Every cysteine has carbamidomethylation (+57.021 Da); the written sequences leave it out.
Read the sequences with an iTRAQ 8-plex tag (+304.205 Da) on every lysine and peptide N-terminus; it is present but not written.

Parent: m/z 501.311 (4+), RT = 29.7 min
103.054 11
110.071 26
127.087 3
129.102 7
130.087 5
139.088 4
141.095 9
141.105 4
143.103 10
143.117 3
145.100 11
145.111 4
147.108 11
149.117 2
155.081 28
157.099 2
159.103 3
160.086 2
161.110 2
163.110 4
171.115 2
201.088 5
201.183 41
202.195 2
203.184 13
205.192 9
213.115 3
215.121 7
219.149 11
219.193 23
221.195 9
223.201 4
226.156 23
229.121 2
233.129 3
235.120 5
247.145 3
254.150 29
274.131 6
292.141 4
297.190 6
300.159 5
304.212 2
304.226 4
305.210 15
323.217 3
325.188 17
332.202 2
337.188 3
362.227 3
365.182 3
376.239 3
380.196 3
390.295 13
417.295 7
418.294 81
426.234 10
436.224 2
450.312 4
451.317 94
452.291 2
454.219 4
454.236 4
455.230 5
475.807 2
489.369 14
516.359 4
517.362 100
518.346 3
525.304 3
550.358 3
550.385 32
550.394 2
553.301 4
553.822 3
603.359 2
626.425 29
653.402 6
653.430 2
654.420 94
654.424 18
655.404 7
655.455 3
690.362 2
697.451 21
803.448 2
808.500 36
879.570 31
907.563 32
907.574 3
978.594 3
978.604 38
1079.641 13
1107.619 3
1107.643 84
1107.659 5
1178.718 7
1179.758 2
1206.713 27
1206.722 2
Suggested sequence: LVHPGVAEVVFVK
Estimated confidence: high, 99%
PTMs: only the fixed ones
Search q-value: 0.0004
Source protein: Polymerase delta-interacting protein 3 (Poldip3, Q8BG81)
Protein positions: 311-323
Organism: Mus musculus
Identified fragments:
* 110.071 = immonium H
* 127.087 = internal-PG-CO
* 155.081 = internal-PG
* 201.088 = internal-AE
* 219.149 = internal-VF-CO
* 235.120 = internal-HP
* 247.145 = internal-VF
* 254.150 = internal-PGV
* 292.141 = internal-HPG
* 305.210 = intact tag
* 325.188 = internal-PGVA
* 376.239 = b(4) 2+
* 390.295 = a(1)
* 418.294 = b(1)
* 451.317 = y(1)
* 489.369 = a(2)
* 517.362 = b(2)
* 550.385 = y(2)
* 626.425 = a(3)
* 653.402 = b(10) 2+
* 654.424 = b(3)
* 697.451 = y(3)
* 808.500 = b(5)
* 879.570 = a(6)
* 907.563 = b(6)
* 978.604 = b(7)
* 1079.641 = a(8)
* 1107.643 = b(8)
* 1178.718 = a(9)
* 1206.713 = b(9)

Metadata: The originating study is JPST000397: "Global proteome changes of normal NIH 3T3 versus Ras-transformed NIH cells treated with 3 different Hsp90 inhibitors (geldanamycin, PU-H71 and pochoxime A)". The sample was obtained from Mus musculus. Experimental condition: material: cultured fibroblast cells; time: 24 h treatment; medium: DMEM with 10% fetal bovine serum; mixed in run: normal NIH-3T3 and Ras-transformed NIH-3T3 cells treated with vehicle (DMSO), geldanamycin, PU-H71 or pochoxime A. The enzyme used for digestion was trypsin. Data acquired on TripleTOF 5600.